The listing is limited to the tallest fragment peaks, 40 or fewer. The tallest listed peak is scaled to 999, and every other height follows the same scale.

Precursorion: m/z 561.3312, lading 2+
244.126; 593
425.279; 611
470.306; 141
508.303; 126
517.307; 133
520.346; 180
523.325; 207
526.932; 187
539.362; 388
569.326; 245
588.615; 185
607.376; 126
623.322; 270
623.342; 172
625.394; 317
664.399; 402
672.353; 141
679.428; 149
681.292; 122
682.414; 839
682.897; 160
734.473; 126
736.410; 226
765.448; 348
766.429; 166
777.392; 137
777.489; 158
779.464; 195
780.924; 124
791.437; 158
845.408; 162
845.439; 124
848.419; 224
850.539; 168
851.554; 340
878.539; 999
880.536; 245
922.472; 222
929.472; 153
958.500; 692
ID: TPLIISGPVPQ
ID confidence: 98%
Molecular formula: C52H88N12O15
Precursor error: -1.2 ppm
Backbone bonds with an ion: 5 of 10
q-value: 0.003
From protein: Protein translocase subunit SecA (secA, A0A1M5JL05)
Protein positions: 312-322
Precursor neutral mass: 1120.648 Da
Stretches of unproven order: T1-I4, I5-S6, P10-Q11
Labelled peaks: y2 at 244.126, b4 at 425.279, b5-H2O at 520.346, b6-H2O at 607.376, b6 at 625.394, b7-H2O at 664.399, b7 at 682.414, b8 at 779.464, a9 at 850.539, b9 at 878.539

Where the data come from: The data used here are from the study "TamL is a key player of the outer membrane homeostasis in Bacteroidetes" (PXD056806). Derived from Flavobacterium johnsoniae. Conditions of this sample: medium: CYE medium. Proteins were digested with trypsin. Instrument for these spectra: timsTOF Pro.